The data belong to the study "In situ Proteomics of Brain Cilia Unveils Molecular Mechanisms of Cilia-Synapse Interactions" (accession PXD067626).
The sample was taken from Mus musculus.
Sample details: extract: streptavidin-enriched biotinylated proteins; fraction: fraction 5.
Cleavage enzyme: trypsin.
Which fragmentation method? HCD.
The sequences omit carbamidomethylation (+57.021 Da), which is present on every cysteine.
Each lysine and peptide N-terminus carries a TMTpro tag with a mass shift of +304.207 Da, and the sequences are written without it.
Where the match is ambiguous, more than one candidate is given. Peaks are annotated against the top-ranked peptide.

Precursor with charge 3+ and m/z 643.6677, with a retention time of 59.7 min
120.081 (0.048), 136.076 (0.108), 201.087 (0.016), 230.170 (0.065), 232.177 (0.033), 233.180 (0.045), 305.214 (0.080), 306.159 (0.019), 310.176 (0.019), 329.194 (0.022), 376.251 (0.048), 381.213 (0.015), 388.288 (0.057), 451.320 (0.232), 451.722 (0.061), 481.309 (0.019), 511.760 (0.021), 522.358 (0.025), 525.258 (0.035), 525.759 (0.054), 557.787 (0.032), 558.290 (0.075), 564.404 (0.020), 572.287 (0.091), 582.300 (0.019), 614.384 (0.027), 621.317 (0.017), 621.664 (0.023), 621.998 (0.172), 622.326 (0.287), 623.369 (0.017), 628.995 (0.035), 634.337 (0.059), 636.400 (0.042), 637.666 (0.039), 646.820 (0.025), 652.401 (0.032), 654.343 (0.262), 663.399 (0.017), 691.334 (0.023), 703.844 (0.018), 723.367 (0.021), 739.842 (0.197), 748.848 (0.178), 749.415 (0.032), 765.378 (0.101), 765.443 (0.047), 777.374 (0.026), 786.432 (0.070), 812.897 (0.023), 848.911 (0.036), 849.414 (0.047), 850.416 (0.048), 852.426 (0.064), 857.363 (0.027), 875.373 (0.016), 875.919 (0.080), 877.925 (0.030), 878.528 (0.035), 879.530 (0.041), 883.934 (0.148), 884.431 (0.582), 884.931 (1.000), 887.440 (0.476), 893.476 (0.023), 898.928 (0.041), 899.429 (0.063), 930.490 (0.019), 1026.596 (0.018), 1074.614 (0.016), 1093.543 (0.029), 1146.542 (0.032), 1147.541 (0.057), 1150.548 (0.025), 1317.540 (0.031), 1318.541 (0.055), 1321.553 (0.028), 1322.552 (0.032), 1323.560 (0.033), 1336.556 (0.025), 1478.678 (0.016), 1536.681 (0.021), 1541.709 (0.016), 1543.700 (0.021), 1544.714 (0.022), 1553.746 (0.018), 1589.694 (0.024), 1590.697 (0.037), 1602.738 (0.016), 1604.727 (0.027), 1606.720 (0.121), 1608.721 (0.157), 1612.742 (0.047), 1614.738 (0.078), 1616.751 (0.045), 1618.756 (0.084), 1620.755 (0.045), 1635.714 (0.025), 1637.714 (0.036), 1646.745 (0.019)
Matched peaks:
imm(Y) 136.076
whole tag 305.214
b1 376.251
y1 451.320
y3 623.369
precursor-18(3+) 637.666
y9(2+) 654.343
b4 723.367
y11(2+) 777.374
y4 786.432
b6 893.476
y7 1093.543
b11 1478.678
y11 1553.746
Plausible peptides:
  AMDTLGVEYGDK plus a sodium ion in place of a proton (+21.982 Da), site not determined: 75%
  none of these: 25%